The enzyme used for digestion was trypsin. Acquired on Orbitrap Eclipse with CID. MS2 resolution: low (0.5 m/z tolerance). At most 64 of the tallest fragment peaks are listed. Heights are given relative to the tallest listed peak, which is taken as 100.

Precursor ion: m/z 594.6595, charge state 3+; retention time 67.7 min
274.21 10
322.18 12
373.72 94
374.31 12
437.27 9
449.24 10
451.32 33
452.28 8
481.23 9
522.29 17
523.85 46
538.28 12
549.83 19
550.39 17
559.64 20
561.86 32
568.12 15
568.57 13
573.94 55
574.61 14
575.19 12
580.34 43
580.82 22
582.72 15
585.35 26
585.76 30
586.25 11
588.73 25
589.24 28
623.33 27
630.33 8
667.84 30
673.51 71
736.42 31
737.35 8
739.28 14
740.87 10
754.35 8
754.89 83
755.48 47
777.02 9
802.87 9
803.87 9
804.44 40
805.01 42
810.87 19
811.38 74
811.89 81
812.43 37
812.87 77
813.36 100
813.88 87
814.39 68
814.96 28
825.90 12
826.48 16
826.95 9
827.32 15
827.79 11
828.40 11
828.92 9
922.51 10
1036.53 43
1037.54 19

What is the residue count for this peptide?
Its length is 12 residues.

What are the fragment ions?
y2 +VR 274.21; y3 +Y 437.27; y4 +W 623.33; y5 +I 736.42; y7 +GE 922.51; y8 +N 1036.53; b4^2 373.72; b7^2 +NGE 523.85; b8^2 +I 580.34; b9^2 +W 673.51; b10^2 +Y 754.89; b11^2 +V 804.44; p-18^3 588.73; y5 isotope 737.35; y8 isotope 1037.54

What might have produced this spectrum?
#1 [TMTpro]-LRGDNGEIWYVR (0.99)

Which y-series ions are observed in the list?
y2, y3, y4, y5, y7 and y8.

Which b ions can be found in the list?
b4, b7, b8, b9, b10 and b11.

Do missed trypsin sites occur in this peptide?
Count: 1. Location: after R2.

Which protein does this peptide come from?
Potassium efflux system kefA / Small-conductance mechanosensitive channel (KY5_2792, A0A291Q7P1), residues 196 to 207 (not unique: other genes encoding it, 1).